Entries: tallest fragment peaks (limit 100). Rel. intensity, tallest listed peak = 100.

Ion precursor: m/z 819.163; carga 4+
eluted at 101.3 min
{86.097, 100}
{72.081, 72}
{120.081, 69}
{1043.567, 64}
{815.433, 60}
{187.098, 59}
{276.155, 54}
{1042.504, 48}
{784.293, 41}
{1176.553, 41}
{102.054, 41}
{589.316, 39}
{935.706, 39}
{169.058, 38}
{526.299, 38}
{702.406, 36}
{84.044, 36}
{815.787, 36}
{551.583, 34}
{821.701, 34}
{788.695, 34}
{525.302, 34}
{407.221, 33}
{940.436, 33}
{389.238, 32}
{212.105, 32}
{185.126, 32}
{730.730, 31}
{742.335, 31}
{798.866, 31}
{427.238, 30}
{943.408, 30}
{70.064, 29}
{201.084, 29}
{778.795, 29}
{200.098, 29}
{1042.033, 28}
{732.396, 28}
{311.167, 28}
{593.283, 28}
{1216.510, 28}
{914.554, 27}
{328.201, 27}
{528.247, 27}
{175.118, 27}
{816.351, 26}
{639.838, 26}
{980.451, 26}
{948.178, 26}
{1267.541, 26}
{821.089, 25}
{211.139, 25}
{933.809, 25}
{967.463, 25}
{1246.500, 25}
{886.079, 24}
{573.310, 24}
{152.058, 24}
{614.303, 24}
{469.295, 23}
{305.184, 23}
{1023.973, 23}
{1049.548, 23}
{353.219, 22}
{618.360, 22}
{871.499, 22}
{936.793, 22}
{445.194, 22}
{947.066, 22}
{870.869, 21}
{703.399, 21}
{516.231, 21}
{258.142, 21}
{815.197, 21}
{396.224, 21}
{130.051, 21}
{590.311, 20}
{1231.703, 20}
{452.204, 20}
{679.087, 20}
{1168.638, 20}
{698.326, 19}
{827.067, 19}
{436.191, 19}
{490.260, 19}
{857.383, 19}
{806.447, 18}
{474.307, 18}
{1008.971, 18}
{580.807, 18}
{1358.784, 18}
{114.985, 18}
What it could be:
1) GLATTVGDEGGFAPNLSSNEEAIEVILEAIEK	about even
Neutral mass: 3272.623 Da
Explained peaks: 70.064: imm(P), 72.081: imm(V), 84.044: imm(E-H2O), 86.097: imm(L/I), 102.054: imm(E), 120.081: imm(F), 258.142: y2-H2O, 276.155: y2, 389.238: y3, 396.224: internal APNL, 525.302: b6-H2O, 589.316: y5, 702.406: y6, 914.554: y8, 940.436: b11-H2O, 1049.548: y19^2, 1176.553: b13

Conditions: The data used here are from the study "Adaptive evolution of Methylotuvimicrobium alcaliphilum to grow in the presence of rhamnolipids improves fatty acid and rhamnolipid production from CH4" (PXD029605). In terms of species, the sample is from Methylotuvimicrobium alcaliphilum 20Z. Batch cultures in 10 ml Pi medium (3% NaCl) under methane:air at 30°C; cells harvested at 24 and 48 h, stored at −80°C; whole-proteome digestion and LC-MS/MS per published protocol; label-free NSAF quantification. Sample conditions: material: cells; medium: Pi medium with methane. The peptides result from digestion with trypsin. What were the spectra measured on? 6550 iFunnel Q-TOF LC/MS.